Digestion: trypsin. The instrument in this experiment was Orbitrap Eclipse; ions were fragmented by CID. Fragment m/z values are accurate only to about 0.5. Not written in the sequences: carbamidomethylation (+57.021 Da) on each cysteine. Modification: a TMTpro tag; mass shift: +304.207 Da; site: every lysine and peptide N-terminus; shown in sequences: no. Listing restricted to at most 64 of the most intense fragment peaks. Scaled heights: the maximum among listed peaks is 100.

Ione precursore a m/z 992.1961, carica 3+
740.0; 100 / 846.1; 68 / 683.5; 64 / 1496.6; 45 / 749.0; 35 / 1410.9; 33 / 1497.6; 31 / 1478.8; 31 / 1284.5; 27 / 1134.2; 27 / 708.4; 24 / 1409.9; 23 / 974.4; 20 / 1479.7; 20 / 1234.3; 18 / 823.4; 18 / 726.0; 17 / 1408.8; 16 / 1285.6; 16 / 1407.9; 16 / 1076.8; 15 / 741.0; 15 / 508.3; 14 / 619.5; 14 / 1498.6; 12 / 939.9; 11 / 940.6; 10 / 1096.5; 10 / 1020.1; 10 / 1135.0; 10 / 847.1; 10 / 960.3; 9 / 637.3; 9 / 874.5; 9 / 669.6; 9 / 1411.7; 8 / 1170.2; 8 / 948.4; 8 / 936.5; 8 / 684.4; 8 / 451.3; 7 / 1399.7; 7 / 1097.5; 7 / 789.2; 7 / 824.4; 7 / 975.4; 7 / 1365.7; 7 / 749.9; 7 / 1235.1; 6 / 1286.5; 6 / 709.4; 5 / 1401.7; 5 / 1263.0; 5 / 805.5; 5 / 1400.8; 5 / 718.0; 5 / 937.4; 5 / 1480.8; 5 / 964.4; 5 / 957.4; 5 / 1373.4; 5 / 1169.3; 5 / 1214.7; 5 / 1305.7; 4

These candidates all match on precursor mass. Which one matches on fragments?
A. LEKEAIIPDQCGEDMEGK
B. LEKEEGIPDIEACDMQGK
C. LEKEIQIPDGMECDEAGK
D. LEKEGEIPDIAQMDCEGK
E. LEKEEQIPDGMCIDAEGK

E - LEKEEQIPDGMCIDAEGK.

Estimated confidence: 99%
Peak identities:
451.3 → y1
508.3 → y2
637.3 → y3
708.4 → y4
823.4 → y5
936.5 → y6
1096.5 → y7
1284.5 → y9
1399.7 → y10
1496.6 → y11
749.0 → y11^2+
1214.7 → y16^2+
1365.7 → b6
683.5 → b6^2+
1478.8 → b7
740.0 → b7^2+
846.1 → b9^2+
874.5 → b10^2+
939.9 → b11^2+
1020.1 → b12^2+
1076.8 → b13^2+
1134.2 → b14^2+
1234.3 → b16^2+
619.5 → b5^2+ or y3-H2O
709.4 → y4 iso1
824.4 → y5 iso1
937.4 → y6 iso1
1097.5 → y7 iso1
1285.6 → y9 iso1
1400.8 → y10 iso1
1479.7 → b7 iso1
1497.6 → y11 iso1